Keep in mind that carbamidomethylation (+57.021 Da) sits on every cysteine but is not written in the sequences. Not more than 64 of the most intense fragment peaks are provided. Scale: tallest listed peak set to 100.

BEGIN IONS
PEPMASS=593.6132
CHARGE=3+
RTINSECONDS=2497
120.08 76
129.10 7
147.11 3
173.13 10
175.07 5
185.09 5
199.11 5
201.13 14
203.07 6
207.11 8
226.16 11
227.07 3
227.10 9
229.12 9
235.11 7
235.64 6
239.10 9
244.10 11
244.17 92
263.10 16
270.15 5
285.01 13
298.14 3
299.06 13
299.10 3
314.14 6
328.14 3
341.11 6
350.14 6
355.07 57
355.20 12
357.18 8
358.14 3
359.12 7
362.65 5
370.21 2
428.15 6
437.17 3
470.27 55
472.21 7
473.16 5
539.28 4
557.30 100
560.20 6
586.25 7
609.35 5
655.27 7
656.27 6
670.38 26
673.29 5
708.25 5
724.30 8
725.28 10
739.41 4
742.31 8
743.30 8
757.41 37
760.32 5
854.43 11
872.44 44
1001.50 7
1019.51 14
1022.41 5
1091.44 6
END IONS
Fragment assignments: {"immonium F": 120.08, "y1-H2O": 129.10, "y1": 147.11, "int SS": 175.07, "int SP": 185.09, "int PE-CO": 199.11, "a2": 201.13, "int DS": 203.07, "int SF-CO": 207.11, "y2-H2O": 226.16, "int PE": 227.10, "b2": 229.12, "int SF": 235.11, "y4^2": 235.64, "int DQ": 244.10, "y2": 244.17, "int FD": 263.10, "y5-H2O^2": 270.15, "int SPE": 314.14, "int SFD": 350.14, "y3-H2O": 355.20, "b3": 357.18, "int QDN": 358.14, "int DQD": 359.12, "y7-H2O^2": 370.21, "int SSFD": 437.17, "y4": 470.27, "b4": 472.21, "int DQDN": 473.16, "y5-H2O": 539.28, "y5": 557.30, "b5": 586.25, "b6-H2O": 655.27, "y6": 670.38, "b6": 673.29, "y7-H2O": 739.41, "b7-H2O": 742.31, "b7-NH3": 743.30, "y7": 757.41, "b7": 760.32, "y8-H2O": 854.43, "y8": 872.44, "y9-H2O": 1001.50, "y9": 1019.51, "b9": 1022.41, "b10-H2O": 1091.44}
Ranking:
* IDQDNSSFDSLSPEPK 0.99
Modifications: none
Theoretical neutral mass: 1777.8006 Da
Mass error: +9.6 ppm
Share of listed intensity explained: 81%
Taxon: Homo sapiens
Precursor neutral mass: 1777.818 Da
Order not shown by the fragments: I1-D2, P13-E14

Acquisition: The material is from Homo sapiens. Enzyme: trypsin. Method used for fragmentation: HCD.